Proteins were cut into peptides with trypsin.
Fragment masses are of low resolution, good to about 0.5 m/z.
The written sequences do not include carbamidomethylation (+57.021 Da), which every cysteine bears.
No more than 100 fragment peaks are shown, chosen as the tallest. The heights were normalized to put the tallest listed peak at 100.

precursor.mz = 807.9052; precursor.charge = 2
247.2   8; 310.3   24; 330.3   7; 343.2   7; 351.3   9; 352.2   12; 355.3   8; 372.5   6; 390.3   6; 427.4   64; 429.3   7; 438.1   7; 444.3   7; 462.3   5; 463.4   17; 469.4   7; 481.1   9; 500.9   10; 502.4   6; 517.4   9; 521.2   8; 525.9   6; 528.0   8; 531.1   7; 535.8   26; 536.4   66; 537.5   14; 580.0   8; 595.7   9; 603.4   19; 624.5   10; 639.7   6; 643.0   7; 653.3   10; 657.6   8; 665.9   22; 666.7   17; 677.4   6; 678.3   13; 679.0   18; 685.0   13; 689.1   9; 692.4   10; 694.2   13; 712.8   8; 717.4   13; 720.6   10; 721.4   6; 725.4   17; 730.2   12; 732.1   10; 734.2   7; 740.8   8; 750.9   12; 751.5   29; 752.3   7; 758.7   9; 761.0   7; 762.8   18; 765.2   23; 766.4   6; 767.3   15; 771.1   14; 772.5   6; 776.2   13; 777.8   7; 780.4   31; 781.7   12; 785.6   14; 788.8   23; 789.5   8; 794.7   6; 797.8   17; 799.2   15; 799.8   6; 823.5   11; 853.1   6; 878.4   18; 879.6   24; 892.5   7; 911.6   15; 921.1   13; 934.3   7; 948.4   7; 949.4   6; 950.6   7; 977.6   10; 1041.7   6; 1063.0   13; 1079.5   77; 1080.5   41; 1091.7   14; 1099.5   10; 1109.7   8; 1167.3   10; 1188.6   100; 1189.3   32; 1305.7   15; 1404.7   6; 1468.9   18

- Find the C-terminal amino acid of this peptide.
  That is lysine (K).

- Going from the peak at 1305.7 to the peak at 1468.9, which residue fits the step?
  Gap of 163.2 observed, consistent with residue mass 163.1 for tyrosine (Y).

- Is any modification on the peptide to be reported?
  No modification to report.

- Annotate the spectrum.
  {"y2 +YK": 310.3, "y4 +PE": 536.4, "y6 +ND": 765.2, "y7 +L": 878.4, "y8 +V": 977.6, "y9 +N": 1091.7, "y10 +P": 1188.6, "y12 +TD": 1404.7, "y13^2 +P": 751.5, "b4": 427.4, "b10": 1079.5, "b12 +PE": 1305.7, "b13 +Y": 1468.9, "precursor-H2O^2": 799.2, "y4+i": 537.5, "y6+i": 766.4, "b10+i": 1080.5}

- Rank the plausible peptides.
  LPTDPNVLNDPEYK
Certainty: confident, 99%
Close rivals: none found